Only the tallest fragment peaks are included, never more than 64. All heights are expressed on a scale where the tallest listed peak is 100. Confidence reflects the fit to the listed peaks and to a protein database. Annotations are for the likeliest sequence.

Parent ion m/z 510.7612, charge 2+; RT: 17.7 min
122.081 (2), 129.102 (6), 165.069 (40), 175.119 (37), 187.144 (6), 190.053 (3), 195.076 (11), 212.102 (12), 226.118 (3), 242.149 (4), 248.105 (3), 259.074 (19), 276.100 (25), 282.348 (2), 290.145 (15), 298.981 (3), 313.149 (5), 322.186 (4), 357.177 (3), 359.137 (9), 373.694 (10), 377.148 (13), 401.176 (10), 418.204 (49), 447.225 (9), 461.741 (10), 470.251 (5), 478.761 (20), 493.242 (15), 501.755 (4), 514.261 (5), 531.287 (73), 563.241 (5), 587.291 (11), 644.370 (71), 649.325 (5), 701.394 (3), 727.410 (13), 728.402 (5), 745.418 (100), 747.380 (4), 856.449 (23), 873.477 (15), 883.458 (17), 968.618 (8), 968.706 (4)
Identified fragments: 175.119 (y1+); 290.145 (y2+); 418.204 (y3+); 531.287 (y4+); 644.370 (y5+); 745.418 (y6+); 873.477 (y7+); 276.100 (b2+); 377.148 (b3+); 401.176 (y3-NH3+); 514.261 (y4-NH3+); 727.410 (y6-H2O+); 856.449 (y7-NH3+); 212.102 (b2-CH4SO+); 259.074 (b2-NH3+); 313.149 (b3-CH4SO+); 359.137 (b3-H2O+); 248.105 (a2+); 478.761 (p-CH4SO++); 501.755 (p-H2O++); 242.149 (int. IQ); 357.177 (int. IQD)
Sequence: M[Oxidation]QTLIQDR
How sure: confident
Modified residues: oxidation on M1
Elemental formula: C41H73N13O15S
Monoisotopic mass: 1019.5070 Da
Mass error: +0.8 ppm
Neutral mass: 1019.508 Da
Order not fixed by the main ion series: none

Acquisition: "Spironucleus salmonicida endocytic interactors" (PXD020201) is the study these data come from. The sample analysed here came from Spironucleus salmonicida. The sample: extract: native anti-HA co-immunoprecipitation eluate. Digestion was done with trypsin. The instrument in this experiment was Orbitrap Fusion Lumos.